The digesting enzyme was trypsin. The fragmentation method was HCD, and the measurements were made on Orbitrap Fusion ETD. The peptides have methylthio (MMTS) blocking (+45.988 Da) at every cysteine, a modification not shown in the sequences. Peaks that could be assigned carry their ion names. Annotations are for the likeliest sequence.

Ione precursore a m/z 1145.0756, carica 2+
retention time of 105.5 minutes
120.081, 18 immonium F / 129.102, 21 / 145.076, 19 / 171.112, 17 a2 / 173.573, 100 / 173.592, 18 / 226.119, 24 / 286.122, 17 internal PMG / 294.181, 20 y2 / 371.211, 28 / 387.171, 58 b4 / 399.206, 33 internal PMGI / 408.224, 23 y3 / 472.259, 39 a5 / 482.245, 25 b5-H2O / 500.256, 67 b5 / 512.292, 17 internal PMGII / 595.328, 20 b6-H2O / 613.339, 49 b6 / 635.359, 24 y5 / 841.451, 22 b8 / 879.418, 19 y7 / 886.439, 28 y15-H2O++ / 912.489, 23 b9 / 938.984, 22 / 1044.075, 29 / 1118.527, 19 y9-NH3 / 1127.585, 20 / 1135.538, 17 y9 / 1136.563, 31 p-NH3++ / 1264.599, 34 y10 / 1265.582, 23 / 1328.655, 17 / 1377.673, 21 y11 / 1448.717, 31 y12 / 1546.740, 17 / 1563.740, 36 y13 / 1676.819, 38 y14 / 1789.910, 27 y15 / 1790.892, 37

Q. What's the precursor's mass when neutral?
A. Computed: 2288.137 Da. Method: (m/z − 1.00728) × 2.

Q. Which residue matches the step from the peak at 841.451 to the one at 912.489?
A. Observed 71.038, residue mass 71.037, matched to alanine (A).

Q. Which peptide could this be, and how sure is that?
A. TPMGIILDALEQQEDNINKF, 0.99

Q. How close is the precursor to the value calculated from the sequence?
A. Computed m/z 1145.0752, giving +0.3 ppm error.

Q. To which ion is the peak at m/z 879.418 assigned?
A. You are looking at y7 at m/z 879.418, which corresponds to the last 7 residues (EDNINKF), charge 1+.

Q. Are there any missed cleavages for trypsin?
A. The peptide has 1, after K19.

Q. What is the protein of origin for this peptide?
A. PRA1 family protein 3 (Arl6ip5, Q8R5J9), residues 160 to 179.